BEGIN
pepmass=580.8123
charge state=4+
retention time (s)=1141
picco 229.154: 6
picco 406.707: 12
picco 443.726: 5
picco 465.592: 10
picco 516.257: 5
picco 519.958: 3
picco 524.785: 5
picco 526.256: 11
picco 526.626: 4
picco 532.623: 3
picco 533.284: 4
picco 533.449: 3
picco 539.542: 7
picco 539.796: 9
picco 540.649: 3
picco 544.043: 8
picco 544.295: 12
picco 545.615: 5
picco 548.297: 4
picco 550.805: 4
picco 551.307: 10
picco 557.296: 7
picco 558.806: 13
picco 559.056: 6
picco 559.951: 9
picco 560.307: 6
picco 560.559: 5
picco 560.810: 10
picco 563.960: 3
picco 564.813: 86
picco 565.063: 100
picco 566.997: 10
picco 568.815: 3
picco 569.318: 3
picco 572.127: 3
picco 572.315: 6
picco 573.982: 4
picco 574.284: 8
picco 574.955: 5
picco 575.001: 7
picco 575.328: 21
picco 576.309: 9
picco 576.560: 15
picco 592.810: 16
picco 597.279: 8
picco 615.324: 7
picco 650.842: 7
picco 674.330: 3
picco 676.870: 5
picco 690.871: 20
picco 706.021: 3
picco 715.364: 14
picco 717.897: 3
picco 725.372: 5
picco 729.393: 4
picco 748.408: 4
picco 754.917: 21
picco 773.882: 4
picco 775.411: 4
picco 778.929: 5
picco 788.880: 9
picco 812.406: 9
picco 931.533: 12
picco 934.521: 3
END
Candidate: RSGSNLRDNLAPVKSKM[Oxidation]QRF
Assignment confidence: 0.90
Next best: none found
Cleavages seen: 9 of 19 | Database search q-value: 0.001 | Taxon: Chlamydomonas reinhardtii | Observed mass: 2319.220 Da
Peaks accounted for: 406.707 is y6++, 443.726 is b8++, 532.623 is b15+++, 533.284 is y4-CH4SO, 557.296 is b10++, 560.307 is y9-NH3++, 564.813 is precursor-CH4SO++++, 565.063 is precursor-CH4SO++++ 13C, 568.815 is y9++, 569.318 is y14+++, 575.328 is b16+++, 576.309 is precursor-H2O++++, 576.560 is precursor-NH3++++, 592.810 is b11++, 597.279 is y4, 615.324 is b6, 690.871 is b13++, 717.897 is y12++, 725.372 is y5, 748.408 is y6-CH4SO, 754.917 is b14++, 775.411 is y13++, 812.406 is y6

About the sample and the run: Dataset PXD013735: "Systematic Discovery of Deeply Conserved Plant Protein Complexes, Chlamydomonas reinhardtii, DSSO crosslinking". The biological source of the sample is Chlamydomonas reinhardtii. Co-fractionation and crosslinking mass spectrometry to discover conserved protein complexes in Chlamydomonas reinhardtii. A native cell extract was separated by size exclusion chromatography. Each fraction was crosslinked with DSSO and digested with trypsin or chymotrypsin, and each digest was run twice. Protein digestion was performed with chymotrypsin. Fragmentation was carried out by CID, with Orbitrap Fusion Lumos as the instrument.